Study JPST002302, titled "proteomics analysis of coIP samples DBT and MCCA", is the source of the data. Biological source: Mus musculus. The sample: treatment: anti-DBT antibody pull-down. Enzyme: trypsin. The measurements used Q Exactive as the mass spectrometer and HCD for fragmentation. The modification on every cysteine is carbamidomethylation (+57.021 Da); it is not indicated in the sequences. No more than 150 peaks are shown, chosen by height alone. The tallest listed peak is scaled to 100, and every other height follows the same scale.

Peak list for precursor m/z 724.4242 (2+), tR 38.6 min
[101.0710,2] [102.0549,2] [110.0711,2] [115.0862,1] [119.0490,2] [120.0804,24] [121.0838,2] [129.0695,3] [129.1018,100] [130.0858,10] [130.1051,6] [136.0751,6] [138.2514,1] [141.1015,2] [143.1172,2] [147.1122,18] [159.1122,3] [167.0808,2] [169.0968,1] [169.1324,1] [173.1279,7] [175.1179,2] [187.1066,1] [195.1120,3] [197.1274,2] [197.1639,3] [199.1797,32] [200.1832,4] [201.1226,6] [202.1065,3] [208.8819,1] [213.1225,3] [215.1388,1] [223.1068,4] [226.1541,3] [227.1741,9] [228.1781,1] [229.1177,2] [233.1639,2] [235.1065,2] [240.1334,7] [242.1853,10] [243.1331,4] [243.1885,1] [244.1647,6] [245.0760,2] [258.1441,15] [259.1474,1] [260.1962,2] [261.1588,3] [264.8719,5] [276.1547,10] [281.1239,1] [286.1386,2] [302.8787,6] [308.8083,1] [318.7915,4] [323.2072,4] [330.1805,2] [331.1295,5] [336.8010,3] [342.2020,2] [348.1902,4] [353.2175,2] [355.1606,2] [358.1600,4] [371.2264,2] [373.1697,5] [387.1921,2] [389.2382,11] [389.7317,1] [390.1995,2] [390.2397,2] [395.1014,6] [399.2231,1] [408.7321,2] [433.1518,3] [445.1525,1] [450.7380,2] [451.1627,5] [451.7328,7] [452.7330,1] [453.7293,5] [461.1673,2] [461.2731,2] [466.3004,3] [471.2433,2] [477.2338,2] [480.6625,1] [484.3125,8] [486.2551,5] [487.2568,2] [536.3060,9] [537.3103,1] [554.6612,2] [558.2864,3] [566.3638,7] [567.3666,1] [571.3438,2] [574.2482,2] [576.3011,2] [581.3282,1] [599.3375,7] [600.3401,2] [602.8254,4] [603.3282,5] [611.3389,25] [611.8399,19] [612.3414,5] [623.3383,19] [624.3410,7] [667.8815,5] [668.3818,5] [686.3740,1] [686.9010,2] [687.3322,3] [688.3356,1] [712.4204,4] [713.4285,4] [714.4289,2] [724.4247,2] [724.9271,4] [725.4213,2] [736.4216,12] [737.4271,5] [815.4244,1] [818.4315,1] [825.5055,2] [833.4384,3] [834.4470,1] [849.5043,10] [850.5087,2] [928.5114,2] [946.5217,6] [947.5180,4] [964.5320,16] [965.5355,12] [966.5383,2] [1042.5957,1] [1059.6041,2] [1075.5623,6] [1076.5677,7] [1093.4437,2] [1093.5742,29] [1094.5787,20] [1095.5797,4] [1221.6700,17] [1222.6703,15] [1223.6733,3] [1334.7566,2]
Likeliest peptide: ILKEDILSFLEK (99%)
Modified residues: none; Molecular formula: C68H114N14O20; Calculated mass: 1446.8334 Da; Error: +0.3 ppm; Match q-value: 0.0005; Stretches of unproven order: none
Identified fragments: 147.1122: y_1, 276.1547: y_2, 389.2382: y_3, 536.3060: y_4, 623.3383: y_5, 736.4216: y_6, 849.5043: y_7, 964.5320: y_8, 1093.5742: y_9, 1221.6700: y_10, 611.3389: y_10²⁺, 1334.7566: y_11, 667.8815: y_11²⁺, 227.1741: b_2, 484.3125: b_4, 599.3375: b_5, 712.4204: b_6, 825.5055: b_7, 1059.6041: b_9, 129.1018: y_1-H2O, 130.0858: y_1-NH3, 258.1441: y_2-H2O, 371.2264: y_3-H2O, 946.5217: y_8-H2O, 1075.5623: y_9-H2O, 602.8254: y_10-NH3²⁺, 466.3004: b_4-H2O, 581.3282: b_5-H2O, 199.1797: a_2, 571.3438: a_5, 724.4247: precursor²⁺, 173.1279: int LS-CO, 201.1226: int LS, 215.1388: int LE-CO, 229.1177: int DI, 233.1639: int FL-CO, 235.1065: int SF, 242.1853: int LK, 243.1331: int LE, 245.0760: int ED, 261.1588: int FL, 330.1805: int LSF-H2O, 342.2020: int DIL, 348.1902: int LSF, 355.1606: int KED-H2O, 358.1600: int EDI, 373.1697: int KED, 390.1995: int FLE, 461.2731: int ILSF, 471.2433: int EDIL, 477.2338: int SFLE, 486.2551: int LKED, 102.0549: imm. E, 120.0804: imm. F, 121.0838: imm. F iso1, 130.1051: y_1-H2O iso1, 200.1832: a_2 iso1, 228.1781: b_2 iso1, 243.1885: int LK iso1, 259.1474: y_2-H2O iso1, 390.2397: y_3 iso1, 487.2568: int LKED iso1, 537.3103: y_4 iso1, 600.3401: b_5 iso1, 603.3282: y_10-NH3²⁺ iso1, 611.8399: y_10²⁺ iso1, 612.3414: y_10²⁺ iso2, 624.3410: y_5 iso1, 668.3818: y_11²⁺ iso1, 737.4271: y_6 iso1, 850.5087: y_7 iso1, 947.5180: y_8-H2O iso1, 965.5355: y_8 iso1, 966.5383: y_8 iso2, 1076.5677: y_9-H2O iso1, 1094.5787: y_9 iso1, 1095.5797: y_9 iso2, 1222.6703: y_10 iso1, 1223.6733: y_10 iso2